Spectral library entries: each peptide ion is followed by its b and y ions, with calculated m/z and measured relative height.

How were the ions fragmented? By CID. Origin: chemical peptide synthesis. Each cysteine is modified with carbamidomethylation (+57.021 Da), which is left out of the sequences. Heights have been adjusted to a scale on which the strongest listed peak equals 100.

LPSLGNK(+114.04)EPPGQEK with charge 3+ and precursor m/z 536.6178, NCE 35
'211.1441','4.0' (b2)
'279.6477','4.0' (y5++)
'298.1761','4.0' (b3)
'328.1741','63.0' (y6++)
'404.2140','5.0' (y3)
'411.2602','11.0' (b4)
'412.7349','7.0' (b7++)
'461.2354','6.0' (y4)
'468.2816','42.0' (b5)
'477.2562','36.0' (b8++)
'513.7643','4.0' (y8++)
'525.7825','13.0' (b9++)
'558.2882','21.0' (y5)
'570.7858','1.0' (y9++)
'574.3090','1.0' (b10++)
'582.3246','10.0' (b6)
'599.2966','12.0' (y10++)
'655.3409','100.0' (y6)
'655.8386','34.0' (y11++)
'666.8489','1.0' (b12++)
'699.3546','23.0' (y12++)
'731.3702','3.0' (b13++)
'747.8810','15.0' (y13++)
'784.3835','5.0' (y7)
'824.4625','2.0' (b7)
'953.5051','16.0' (b8)

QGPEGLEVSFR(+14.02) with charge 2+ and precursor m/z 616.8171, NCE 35
'186.0873','1.0' (b2)
'189.1346','5.0' (y1)
'283.1401','1.0' (b3)
'326.1767','1.0' (y5++)
'336.2030','14.0' (y2)
'411.2294','1.0' (y7++)
'412.1827','5.0' (b4)
'423.2350','76.0' (y3)
'469.2041','2.0' (b5)
'475.7507','1.0' (y8++)
'522.3035','57.0' (y4)
'524.2771','71.0' (y9++)
'552.7878','10.0' (y10++)
'582.2882','10.0' (b6)
'651.3461','100.0' (y5)
'711.3308','3.0' (b7)
'764.4301','22.0' (y6)
'810.3992','6.0' (b8)
'821.4516','56.0' (y7)
'897.4312','2.0' (b9)
'950.4942','2.0' (y8)
'1044.4996','3.0' (b10)
'1047.5470','12.0' (y9)
'1104.5684','2.0' (y10)

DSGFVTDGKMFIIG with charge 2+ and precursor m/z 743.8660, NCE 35
'302.2074','2.0' (y3)
'407.1561','5.0' (b4)
'506.2245','12.0' (b5)
'580.3163','3.0' (y5)
'593.2659','10.0' (b11++)
'607.2722','8.0' (b6)
'642.8365','2.0' (y12++)
'649.8079','83.0' (b12++)
'686.3525','2.0' (y13++)
'706.3500','100.0' (b13++)
'708.4113','3.0' (y6)
'722.2991','5.0' (b7)
'765.4327','4.0' (y7)
'779.3206','2.0' (b8)
'880.4597','5.0' (y8)
'907.4156','6.0' (b9)
'981.5074','18.0' (y9)
'1038.4561','4.0' (b10)
'1080.5758','7.0' (y10)
'1185.5245','14.0' (b11)
'1298.6085','45.0' (b12)

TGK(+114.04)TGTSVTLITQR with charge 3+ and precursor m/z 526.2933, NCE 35
'159.0764','1.0' (b2)
'175.1190','3.0' (y1)
'259.1583','3.0' (y4++)
'303.1775','21.0' (y2)
'315.7003','7.0' (y5++)
'366.2242','15.0' (y6++)
'374.1852','1.0' (b7++)
'401.2143','14.0' (b3)
'404.2252','68.0' (y3)
'415.7584','6.0' (y7++)
'423.7194','10.0' (b8++)
'459.2744','3.0' (y8++)
'474.2433','33.0' (b9++)
'502.2620','6.0' (b4)
'517.3093','100.0' (y4)
'530.7853','8.0' (b10++)
'538.3090','2.0' (y10++)
'559.2834','4.0' (b5)
'587.3273','29.0' (b11++)
'630.3933','30.0' (y5)
'637.8512','14.0' (b12++)
'660.3311','11.0' (b6)
'701.8804','5.0' (b13++)
'709.9017','1.0' (y12++)
'731.4410','29.0' (y6)
'747.3632','4.0' (b7)
'830.5094','2.0' (y7)
'846.4316','14.0' (b8)
'947.4792','5.0' (b9)
'1060.5634','3.0' (b10)